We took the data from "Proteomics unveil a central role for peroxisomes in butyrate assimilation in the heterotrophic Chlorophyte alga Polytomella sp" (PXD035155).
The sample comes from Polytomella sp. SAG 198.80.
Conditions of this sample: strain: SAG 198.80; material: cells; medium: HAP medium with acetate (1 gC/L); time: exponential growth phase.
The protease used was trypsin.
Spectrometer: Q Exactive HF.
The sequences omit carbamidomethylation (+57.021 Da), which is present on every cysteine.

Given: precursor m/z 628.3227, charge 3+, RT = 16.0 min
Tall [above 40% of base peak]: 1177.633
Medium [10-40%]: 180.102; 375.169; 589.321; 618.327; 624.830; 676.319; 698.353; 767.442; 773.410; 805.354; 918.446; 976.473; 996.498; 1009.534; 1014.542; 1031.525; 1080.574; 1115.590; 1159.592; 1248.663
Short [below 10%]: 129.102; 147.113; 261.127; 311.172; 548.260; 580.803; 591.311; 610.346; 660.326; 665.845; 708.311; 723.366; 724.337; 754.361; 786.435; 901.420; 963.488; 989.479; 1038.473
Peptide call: LM[Oxidation]NLM[Oxidation]APANQHQELIK (0.99)
Formula: C80H135N23O25S2; Calculated monoisotopic mass: 1881.9441 Da; Precursor error: +1.2 ppm; Protein match: sulfate adenylyltransferase (PPAR00522_LOCUS951, A0A7S0UMV0); Stretches of unproven order: L1-M2, N9-Q10, H11-I15
Fragment assignments: 1177.633 = y10; 589.321 = y10++; 1248.663 = y11; 767.442 = y6; 1009.534 = y8; 375.169 = b3; 624.830 = y11++; 676.319 = PANQHQ internal; 698.353 = y12++; 1080.574 = y9; 261.127 = b2; 311.172 = b3-CH4SO; 147.113 = y1; 129.102 = y1-H2O; 548.260 = PANQH internal; 580.803 = y10-NH3++